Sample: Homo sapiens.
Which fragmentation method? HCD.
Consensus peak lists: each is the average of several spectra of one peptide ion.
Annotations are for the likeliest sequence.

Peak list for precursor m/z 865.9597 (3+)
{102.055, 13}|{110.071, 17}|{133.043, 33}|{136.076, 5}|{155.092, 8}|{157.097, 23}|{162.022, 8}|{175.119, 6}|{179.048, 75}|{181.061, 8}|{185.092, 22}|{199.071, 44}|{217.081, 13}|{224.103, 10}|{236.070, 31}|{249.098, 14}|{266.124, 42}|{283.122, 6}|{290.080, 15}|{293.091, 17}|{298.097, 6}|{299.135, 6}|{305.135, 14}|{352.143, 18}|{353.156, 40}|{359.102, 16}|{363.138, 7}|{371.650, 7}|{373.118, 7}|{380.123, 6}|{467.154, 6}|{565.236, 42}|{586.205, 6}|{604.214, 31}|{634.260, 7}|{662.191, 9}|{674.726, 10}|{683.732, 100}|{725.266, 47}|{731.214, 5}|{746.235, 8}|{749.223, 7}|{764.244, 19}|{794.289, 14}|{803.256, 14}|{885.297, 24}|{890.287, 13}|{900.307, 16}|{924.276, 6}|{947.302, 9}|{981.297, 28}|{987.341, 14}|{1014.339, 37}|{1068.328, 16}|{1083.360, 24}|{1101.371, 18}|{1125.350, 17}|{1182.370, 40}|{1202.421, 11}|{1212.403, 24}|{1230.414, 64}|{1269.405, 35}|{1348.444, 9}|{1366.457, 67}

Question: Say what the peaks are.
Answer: 179.048: y1 +C(+57.02); 236.070: y2 +G; 293.091: y3 +G; 380.123: y4 +S; 467.154: y5 +S; 604.214: y6 +H; 764.244: y7 +C(+57.02); 924.276: y8 +C(+57.02); 981.297: y9 +G; 1068.328: y10 +S; 1125.350: y11 +G; 1182.370: y12 +G; 1269.405: y13 +S; 1366.457: y14 +P; 683.732: y14++; 266.124: b2 +HQ; 353.156: b3 +S; 565.236: b5 +PD; 283.122: b5++; 725.266: b6 +C(+57.02); 363.138: b6++; 885.297: b7 +C(+57.02); 1014.339: b8 +E; 1101.371: b9 +S; 1230.414: b10 +E; 586.205: y6-H2O; 746.235: y7-H2O; 1348.444: y14-H2O; 674.726: y14-H2O++; 249.098: b2-NH3; 1083.360: b9-H2O; 1212.403: b10-H2O; 1202.421: a10; 157.097: internal SP-CO; 185.092: internal SP; 199.071: internal ES-H2O; 217.081: internal ES; 290.080: internal C(+57.02)E; 298.097: internal C(+57.02)H; 299.135: internal PSGG; 373.118: internal PDC(+57.02); 662.191: internal PDC(+57.02)C(+57.02)E; 749.223: internal PDC(+57.02)C(+57.02)ES; 102.055: immonium E; 110.071: immonium H; 133.043: immonium C(cam)

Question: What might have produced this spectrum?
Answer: HQSPDC(+57.02)C(+57.02)ESEPSGGSGC(+57.02)C(+57.02)HSSGGC(+57.02)
Confidence in the match: 99%

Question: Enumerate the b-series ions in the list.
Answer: b2, b3, b5, b6, b7, b8, b9 and b10.